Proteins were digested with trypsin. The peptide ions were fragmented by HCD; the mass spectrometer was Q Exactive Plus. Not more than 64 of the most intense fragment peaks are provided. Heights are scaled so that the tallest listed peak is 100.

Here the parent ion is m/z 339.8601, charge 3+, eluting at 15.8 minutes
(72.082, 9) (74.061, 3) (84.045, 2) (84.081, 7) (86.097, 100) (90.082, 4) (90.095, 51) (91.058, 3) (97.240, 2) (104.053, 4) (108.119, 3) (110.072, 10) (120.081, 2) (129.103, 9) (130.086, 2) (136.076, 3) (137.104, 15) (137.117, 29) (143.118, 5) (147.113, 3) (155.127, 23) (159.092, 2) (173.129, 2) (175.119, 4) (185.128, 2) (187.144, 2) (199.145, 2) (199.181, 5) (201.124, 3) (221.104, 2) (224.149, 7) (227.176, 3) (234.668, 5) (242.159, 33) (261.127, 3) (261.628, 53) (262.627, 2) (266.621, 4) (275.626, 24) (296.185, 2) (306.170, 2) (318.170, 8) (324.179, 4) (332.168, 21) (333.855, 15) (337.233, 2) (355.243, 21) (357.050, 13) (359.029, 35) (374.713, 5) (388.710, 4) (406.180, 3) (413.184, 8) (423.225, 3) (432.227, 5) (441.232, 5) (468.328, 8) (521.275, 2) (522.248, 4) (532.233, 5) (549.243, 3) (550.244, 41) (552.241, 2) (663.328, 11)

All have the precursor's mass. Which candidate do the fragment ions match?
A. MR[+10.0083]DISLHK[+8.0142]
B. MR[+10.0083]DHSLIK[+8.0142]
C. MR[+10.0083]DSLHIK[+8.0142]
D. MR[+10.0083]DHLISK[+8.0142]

Answer: D (MR[+10.0083]DHLISK[+8.0142]).

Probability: 99%
Identified fragments: 86.10 (immonium L/I) | 550.24 (b(4)) | 242.16 (y(2)) | 137.12 (y(1)-H2O) | 275.63 (b(4)^2+) | 155.13 (y(1)) | 332.17 (b(5)^2+) | 355.24 (y(3)) | 333.86 (prec-H2O^3+) | 663.33 (b(5)) | 110.07 (immonium H) | 413.18 (b(3)) | 468.33 (y(4)) | 224.15 (y(2)-H2O) | 199.18 (internal LI-CO) | 432.23 (b(7)^2+) | 532.23 (b(4)-H2O) | 234.67 (y(4)^2+) | 522.25 (a(4)) | 388.71 (b(6)^2+) | 104.05 (immonium M) | 266.62 (b(4)-H2O^2+) | 201.12 (internal IS) | 423.23 (b(7)-H2O^2+) | 227.18 (internal LI) | 173.13 (internal IS-CO) | 337.23 (y(3)-H2O)